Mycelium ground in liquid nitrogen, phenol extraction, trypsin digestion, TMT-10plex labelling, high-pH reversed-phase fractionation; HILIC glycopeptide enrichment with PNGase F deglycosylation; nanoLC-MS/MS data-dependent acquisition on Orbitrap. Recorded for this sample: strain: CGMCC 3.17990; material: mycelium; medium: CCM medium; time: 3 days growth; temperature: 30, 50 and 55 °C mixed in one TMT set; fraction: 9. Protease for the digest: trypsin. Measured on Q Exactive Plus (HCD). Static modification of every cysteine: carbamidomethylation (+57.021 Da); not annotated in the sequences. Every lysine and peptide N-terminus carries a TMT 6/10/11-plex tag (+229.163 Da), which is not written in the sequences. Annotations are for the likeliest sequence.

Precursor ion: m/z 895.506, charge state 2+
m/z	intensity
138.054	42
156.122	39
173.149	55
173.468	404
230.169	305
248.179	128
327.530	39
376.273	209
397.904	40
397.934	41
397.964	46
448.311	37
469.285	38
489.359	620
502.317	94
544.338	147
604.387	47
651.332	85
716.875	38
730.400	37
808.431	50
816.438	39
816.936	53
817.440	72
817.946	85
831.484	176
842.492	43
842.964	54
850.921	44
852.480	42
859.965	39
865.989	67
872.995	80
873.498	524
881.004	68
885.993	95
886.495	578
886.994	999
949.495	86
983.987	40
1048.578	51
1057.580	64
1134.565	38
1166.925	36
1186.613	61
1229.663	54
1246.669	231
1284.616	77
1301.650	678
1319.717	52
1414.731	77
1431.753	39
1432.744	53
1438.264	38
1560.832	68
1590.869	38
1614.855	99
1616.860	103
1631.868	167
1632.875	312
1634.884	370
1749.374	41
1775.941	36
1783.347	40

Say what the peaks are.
{"230.169": "cleaved tag", "376.273": "y1", "489.359": "y2", "544.338": "b3", "604.387": "y3", "651.332": "b10²⁺", "886.495": "parent-H2O²⁺", "886.994": "parent-NH3²⁺", "949.495": "y6", "1048.578": "y7", "1057.580": "b8", "1186.613": "b9", "1246.669": "y9", "1284.616": "b10-NH3", "1301.650": "b10", "1414.731": "b11"}

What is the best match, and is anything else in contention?
ASRPTVSEEDLK, probability 99%

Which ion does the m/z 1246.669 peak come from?
m/z 1246.669: y9, the last 9 residues (PTVSEEDLK), charge 1+.

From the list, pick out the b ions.
b3, b8, b9, b10 and b11.